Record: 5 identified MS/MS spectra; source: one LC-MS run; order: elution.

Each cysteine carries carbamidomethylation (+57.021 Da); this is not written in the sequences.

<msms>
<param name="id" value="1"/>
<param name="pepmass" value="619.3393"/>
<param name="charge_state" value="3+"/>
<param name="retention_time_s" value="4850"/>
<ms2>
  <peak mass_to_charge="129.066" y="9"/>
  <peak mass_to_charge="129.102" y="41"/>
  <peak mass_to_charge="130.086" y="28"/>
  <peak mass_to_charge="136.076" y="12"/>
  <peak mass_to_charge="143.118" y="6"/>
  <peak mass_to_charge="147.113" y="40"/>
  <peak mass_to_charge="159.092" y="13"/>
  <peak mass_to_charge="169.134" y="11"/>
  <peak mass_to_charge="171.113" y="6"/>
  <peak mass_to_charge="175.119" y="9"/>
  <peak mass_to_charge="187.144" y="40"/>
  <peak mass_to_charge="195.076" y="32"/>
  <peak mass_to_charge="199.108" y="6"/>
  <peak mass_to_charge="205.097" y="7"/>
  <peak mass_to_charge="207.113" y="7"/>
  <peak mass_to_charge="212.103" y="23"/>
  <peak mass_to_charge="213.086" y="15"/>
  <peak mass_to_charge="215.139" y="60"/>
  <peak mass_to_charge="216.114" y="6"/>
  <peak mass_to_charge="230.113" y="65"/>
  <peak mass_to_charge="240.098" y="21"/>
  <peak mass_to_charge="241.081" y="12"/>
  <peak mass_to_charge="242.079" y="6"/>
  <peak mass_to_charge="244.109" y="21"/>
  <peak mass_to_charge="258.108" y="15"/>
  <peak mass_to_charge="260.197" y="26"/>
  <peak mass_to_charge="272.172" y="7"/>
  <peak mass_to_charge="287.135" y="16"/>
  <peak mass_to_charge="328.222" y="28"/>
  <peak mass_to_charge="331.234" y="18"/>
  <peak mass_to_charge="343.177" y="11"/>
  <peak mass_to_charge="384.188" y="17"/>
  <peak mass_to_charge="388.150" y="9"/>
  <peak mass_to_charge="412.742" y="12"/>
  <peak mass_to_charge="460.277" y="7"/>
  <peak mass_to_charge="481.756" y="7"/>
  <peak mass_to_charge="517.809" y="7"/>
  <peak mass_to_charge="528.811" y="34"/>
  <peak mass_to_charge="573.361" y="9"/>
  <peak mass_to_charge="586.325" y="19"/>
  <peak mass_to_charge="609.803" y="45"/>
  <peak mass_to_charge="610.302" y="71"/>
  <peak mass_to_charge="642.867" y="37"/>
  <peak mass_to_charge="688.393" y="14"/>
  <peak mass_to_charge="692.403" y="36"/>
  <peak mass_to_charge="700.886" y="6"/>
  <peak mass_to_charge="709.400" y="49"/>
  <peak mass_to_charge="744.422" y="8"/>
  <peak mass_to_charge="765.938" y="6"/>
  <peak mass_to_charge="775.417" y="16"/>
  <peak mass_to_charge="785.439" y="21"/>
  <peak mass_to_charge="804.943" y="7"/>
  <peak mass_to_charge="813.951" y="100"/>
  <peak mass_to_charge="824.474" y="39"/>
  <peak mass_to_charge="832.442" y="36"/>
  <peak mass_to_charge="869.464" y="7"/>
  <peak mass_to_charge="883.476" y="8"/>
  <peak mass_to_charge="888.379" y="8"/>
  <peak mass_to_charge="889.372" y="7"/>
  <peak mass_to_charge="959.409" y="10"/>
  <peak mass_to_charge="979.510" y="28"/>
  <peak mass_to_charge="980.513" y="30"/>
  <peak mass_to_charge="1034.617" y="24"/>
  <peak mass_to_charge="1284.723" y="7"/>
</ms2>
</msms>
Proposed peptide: TQGWVLDGRVPSQATLK, probability 98%
Peak identities: {"813.95": "y15++", "230.11": "b2+", "129.10": "y1-H2O+", "147.11": "y1+", "642.87": "y12++", "692.40": "y13++", "528.81": "y10++", "130.09": "y1-NH3+", "260.20": "y2+", "212.10": "b2-H2O+", "785.44": "y14++", "586.33": "y11++", "384.19": "internal PSQA", "287.14": "b3+", "213.09": "b2-NH3+", "159.09": "immonium W", "343.18": "internal GWV", "744.42": "y7+", "1284.72": "y12+", "869.46": "y16-NH3++", "804.94": "y15-H2O++"}
Probably mixed in: QEFGSDLEALK/2 at m/z 618.81, with b2+ 258.11, y3+ 331.23, y4+ 460.28, y5+ 573.36, y7+ 775.42, y8+ 832.44, y9+ 979.51

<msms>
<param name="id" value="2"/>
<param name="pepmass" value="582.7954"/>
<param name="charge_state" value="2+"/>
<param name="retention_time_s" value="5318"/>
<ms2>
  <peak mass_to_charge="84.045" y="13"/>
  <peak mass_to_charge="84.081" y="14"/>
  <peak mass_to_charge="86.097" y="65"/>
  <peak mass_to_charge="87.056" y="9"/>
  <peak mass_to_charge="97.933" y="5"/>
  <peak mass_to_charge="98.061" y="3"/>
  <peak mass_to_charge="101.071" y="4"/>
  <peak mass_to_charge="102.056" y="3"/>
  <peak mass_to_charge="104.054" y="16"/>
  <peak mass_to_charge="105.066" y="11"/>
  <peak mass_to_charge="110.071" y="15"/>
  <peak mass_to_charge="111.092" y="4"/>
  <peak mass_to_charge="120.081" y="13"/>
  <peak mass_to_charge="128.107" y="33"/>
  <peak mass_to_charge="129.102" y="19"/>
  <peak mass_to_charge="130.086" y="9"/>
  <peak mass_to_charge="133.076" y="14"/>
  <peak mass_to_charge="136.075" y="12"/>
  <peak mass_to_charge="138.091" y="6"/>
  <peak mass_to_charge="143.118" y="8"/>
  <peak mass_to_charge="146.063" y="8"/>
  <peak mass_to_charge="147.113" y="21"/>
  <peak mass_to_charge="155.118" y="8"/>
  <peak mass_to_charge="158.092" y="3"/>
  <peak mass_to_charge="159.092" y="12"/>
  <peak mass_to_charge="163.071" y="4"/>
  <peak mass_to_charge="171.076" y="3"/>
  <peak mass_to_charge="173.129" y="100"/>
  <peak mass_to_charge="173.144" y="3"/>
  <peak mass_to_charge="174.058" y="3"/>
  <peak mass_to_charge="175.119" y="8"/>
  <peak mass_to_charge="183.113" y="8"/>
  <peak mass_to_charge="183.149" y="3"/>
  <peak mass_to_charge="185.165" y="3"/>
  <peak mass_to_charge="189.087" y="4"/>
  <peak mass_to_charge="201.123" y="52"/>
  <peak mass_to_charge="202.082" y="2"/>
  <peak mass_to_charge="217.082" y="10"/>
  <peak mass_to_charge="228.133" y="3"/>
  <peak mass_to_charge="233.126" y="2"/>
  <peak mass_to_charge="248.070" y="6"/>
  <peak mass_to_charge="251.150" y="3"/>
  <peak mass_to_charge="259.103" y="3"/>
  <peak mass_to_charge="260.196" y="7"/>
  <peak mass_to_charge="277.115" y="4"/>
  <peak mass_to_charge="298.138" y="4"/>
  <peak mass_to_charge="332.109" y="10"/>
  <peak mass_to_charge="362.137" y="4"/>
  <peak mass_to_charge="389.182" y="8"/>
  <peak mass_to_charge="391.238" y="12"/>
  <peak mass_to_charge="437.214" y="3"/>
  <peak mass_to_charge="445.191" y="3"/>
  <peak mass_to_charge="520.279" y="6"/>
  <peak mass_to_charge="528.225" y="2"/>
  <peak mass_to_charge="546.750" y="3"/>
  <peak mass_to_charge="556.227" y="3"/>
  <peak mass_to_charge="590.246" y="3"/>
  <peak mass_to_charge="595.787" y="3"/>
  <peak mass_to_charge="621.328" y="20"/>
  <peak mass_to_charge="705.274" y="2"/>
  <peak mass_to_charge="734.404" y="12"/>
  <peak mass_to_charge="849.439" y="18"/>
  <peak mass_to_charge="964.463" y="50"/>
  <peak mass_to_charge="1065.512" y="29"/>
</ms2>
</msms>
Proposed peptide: VTDDLTEMLK, probability 99%
Peak identities: {"173.13": "a2+", "86.10": "immonium L/I", "201.12": "b2+", "964.46": "y8+", "1065.51": "y9+", "147.11": "y1+", "621.33": "y5+", "129.10": "y1-H2O+", "849.44": "y7+", "104.05": "immonium M", "84.08": "immonium K-NH3", "84.05": "immonium E-H2O", "734.40": "y6+", "391.24": "y3+", "332.11": "internal TDD", "217.08": "internal TD", "130.09": "y1-NH3+", "183.11": "b2-H2O+", "260.20": "y2+", "520.28": "y4+", "362.14": "internal TEM", "298.14": "b3-H2O+", "189.09": "internal TD-CO", "102.06": "immonium E", "445.19": "internal TDDL"}

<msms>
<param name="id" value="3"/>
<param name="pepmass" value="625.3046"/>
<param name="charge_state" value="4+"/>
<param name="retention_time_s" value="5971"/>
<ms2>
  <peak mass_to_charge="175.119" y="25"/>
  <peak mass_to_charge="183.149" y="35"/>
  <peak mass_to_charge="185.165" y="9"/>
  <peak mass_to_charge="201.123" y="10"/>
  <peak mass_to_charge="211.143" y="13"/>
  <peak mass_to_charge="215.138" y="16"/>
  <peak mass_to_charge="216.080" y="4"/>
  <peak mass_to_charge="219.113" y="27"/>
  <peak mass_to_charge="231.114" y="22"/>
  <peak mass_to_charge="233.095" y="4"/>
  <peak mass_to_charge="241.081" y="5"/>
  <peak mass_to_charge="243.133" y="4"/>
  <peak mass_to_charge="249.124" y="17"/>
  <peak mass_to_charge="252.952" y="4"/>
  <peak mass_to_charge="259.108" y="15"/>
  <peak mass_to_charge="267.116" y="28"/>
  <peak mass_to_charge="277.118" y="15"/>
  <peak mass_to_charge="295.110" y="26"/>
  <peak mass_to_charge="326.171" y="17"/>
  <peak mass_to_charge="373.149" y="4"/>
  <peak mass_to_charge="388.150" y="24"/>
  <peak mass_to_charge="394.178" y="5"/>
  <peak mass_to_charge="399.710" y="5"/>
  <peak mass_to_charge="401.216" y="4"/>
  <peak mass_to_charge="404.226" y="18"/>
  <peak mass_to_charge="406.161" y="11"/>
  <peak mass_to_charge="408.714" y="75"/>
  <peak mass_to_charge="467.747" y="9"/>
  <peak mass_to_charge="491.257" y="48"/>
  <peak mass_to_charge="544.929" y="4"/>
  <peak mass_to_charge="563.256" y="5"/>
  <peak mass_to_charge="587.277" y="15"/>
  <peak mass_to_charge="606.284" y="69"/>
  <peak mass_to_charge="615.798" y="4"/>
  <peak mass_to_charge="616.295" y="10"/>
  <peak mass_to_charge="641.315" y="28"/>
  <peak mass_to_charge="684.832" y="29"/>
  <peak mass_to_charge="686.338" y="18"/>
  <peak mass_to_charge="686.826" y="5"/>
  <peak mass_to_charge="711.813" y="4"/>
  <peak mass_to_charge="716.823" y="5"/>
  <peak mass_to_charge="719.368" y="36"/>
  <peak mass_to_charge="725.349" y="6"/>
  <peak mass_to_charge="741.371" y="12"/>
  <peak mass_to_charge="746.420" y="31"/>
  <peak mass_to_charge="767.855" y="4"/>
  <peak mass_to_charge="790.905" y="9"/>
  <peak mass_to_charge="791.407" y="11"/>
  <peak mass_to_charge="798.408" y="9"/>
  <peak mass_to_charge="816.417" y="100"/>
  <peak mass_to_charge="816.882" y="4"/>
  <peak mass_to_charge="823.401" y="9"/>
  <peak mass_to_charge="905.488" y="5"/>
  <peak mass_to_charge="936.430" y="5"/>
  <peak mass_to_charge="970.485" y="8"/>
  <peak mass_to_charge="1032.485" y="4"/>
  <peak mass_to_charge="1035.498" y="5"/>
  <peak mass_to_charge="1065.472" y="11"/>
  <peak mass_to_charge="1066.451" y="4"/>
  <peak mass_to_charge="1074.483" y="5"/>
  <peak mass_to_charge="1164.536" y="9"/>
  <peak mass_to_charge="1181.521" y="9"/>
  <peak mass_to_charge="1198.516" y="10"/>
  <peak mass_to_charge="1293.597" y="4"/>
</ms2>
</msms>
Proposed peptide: EFEVGEDKYTIEEIPLDSGATR, probability 90%
Peak identities: {"816.42": "y8+", "408.71": "y8++", "606.28": "y6+", "491.26": "y5+", "719.37": "y7+", "183.15": "internal IP-CO", "175.12": "y1+", "388.15": "b3-H2O+", "404.23": "y4+", "249.12": "a2+", "326.17": "internal PLD", "215.14": "internal TI", "259.11": "b2-H2O+", "277.12": "b2+", "211.14": "internal IP", "741.37": "y20+++", "406.16": "b3+", "1198.52": "b10+", "798.41": "y8-H2O+", "399.71": "y8-H2O++", "1293.60": "b11-H2O+", "243.13": "internal IE"}

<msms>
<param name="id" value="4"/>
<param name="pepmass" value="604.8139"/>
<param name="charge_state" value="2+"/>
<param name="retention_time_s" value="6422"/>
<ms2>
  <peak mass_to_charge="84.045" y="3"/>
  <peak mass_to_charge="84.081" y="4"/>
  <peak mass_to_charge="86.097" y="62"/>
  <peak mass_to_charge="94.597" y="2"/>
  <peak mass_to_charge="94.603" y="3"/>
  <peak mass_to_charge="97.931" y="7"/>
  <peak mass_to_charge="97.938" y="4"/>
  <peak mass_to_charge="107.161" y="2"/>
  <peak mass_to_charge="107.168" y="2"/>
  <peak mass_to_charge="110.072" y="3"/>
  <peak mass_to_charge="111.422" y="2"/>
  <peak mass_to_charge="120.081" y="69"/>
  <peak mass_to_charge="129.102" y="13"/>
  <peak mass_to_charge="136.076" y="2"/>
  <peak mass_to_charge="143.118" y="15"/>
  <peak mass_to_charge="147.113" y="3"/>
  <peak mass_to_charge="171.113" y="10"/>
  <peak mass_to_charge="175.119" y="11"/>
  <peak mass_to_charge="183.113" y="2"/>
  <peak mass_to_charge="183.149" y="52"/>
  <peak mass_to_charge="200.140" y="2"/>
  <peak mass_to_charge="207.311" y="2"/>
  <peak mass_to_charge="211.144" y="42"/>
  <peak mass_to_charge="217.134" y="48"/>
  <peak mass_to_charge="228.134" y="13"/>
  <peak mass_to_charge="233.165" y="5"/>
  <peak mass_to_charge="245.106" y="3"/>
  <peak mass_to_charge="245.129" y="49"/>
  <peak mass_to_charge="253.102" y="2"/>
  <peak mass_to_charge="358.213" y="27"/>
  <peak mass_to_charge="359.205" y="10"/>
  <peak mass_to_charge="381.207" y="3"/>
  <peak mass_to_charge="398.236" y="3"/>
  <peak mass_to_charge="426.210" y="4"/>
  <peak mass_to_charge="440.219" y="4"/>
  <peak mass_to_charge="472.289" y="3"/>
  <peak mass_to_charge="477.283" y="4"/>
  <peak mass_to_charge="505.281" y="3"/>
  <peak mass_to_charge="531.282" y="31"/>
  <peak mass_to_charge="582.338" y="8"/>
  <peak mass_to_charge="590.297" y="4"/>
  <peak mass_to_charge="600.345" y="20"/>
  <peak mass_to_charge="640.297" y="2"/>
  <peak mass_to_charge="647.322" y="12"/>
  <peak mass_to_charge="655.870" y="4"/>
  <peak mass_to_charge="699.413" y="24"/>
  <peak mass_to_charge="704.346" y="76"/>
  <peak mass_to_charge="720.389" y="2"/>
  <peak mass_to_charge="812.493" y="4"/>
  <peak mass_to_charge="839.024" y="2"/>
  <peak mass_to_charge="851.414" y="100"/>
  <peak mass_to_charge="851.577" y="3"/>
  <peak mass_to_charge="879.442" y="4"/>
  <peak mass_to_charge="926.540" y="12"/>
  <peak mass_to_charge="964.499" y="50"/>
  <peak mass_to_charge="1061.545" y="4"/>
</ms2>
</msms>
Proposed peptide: FPLFGGWQTR, probability 99%
Peak identities: {"851.41": "y7+", "704.35": "y6+", "120.08": "immonium F", "86.10": "immonium L/I", "183.15": "internal PL-CO", "964.50": "y8+", "245.13": "b2+", "217.13": "a2+", "211.14": "internal PL", "531.28": "y9++", "358.21": "b3+", "647.32": "y5+", "175.12": "y1+", "1061.55": "y9+", "426.21": "y7++", "477.28": "a4+", "590.30": "y4+", "84.05": "immonium Q-NH3", "505.28": "b4+"}

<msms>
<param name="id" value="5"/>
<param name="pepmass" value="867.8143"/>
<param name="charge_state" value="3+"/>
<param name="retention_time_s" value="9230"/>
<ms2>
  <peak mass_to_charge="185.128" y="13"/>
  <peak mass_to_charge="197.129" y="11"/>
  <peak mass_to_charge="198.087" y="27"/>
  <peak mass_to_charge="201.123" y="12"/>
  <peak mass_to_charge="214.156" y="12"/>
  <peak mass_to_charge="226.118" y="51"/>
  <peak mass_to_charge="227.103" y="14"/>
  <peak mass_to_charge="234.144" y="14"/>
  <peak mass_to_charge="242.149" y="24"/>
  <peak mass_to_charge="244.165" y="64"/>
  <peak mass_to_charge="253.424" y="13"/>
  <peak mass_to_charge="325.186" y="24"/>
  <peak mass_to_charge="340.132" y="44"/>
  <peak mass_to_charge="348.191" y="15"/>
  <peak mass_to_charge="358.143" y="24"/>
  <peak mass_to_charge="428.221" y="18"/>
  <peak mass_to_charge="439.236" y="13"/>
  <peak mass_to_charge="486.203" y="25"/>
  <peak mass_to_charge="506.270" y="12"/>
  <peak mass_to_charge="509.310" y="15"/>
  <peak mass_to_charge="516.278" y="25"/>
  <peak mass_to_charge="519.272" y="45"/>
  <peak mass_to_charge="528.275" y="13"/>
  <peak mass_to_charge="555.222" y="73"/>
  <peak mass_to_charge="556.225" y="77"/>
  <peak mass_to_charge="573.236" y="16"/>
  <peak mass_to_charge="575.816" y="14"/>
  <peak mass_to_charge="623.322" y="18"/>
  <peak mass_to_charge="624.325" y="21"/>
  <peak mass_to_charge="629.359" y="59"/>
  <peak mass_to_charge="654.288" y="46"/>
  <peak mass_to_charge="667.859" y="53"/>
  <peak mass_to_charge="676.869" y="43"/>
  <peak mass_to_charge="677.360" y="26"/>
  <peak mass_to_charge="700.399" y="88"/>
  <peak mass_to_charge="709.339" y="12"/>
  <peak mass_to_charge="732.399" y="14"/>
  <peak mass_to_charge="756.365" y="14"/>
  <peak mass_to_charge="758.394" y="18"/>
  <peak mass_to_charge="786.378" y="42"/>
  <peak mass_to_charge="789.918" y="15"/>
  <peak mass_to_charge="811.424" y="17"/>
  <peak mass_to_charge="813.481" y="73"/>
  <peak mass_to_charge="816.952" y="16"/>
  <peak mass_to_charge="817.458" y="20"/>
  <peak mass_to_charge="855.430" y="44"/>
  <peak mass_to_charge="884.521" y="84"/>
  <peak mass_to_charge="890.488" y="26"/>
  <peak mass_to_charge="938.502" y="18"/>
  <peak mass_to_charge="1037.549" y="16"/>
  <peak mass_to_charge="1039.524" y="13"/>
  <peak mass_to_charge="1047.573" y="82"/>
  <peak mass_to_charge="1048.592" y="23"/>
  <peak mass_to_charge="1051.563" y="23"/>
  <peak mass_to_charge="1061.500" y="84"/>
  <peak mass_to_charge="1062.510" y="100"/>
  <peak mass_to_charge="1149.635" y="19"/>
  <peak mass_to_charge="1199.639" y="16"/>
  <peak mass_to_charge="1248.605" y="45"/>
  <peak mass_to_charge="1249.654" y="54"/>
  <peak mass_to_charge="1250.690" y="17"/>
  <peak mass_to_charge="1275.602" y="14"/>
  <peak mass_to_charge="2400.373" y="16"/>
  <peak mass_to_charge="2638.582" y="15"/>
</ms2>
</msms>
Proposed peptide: AIPQVNGPYVLSLTTYALALANSPK, probability 90%
Peak identities: {"700.40": "y7+", "884.52": "y9+", "1047.57": "y10+", "813.48": "y8+", "244.17": "y2+", "629.36": "y6+", "1249.65": "y12+", "516.28": "y5+", "325.19": "internal PQV", "428.22": "y4-NH3+", "509.31": "b5+", "348.19": "internal YAL", "185.13": "b2+"}

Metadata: Sampled organism(s): Nematostella vectensis. The peptides result from digestion with trypsin. Data were collected with HCD fragmentation on Q Exactive.